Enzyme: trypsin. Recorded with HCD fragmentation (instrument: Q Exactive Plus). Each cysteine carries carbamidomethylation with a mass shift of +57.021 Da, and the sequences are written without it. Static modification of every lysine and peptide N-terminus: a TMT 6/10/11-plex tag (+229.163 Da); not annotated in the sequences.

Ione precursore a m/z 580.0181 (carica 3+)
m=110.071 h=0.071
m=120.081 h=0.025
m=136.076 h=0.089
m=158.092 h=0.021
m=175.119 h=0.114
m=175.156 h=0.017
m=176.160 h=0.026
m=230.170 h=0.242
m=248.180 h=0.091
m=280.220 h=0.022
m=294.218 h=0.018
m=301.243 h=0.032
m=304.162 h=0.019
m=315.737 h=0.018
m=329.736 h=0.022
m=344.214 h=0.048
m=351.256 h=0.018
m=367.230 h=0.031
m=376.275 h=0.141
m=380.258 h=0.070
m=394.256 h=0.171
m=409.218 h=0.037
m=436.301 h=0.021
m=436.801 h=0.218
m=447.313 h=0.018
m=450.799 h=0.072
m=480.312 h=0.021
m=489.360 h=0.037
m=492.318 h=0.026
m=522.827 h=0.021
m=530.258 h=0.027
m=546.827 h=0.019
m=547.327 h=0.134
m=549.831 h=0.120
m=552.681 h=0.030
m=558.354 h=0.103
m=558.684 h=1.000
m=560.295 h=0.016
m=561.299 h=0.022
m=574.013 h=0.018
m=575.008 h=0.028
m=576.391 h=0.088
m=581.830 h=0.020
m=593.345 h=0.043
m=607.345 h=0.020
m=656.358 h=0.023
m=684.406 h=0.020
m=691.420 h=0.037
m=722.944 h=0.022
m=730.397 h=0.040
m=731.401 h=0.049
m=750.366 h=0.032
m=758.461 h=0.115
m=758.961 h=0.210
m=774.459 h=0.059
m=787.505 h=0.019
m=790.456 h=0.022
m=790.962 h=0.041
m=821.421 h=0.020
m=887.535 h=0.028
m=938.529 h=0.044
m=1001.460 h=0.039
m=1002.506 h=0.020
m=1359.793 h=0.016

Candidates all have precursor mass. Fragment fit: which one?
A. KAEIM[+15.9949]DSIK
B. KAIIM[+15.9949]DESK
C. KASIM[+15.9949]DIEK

Option A. Ion matches (b and y): 10 for A, 3 for B and 3 for C.

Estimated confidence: 0.99
Peaks accounted for:
ion	m/z
tag ion	230.170
b1++	294.218
b2++	329.736
y1	376.275
b3++	394.256
b4++	450.799
y2	489.360
parent-CH4SO+++	558.684
parent-H2O+++	574.013
y3	576.391
b6++	581.830
y4	691.420
y5-CH4SO	774.459
b3	787.505
y5-NH3	821.421
y6-CH4SO	887.535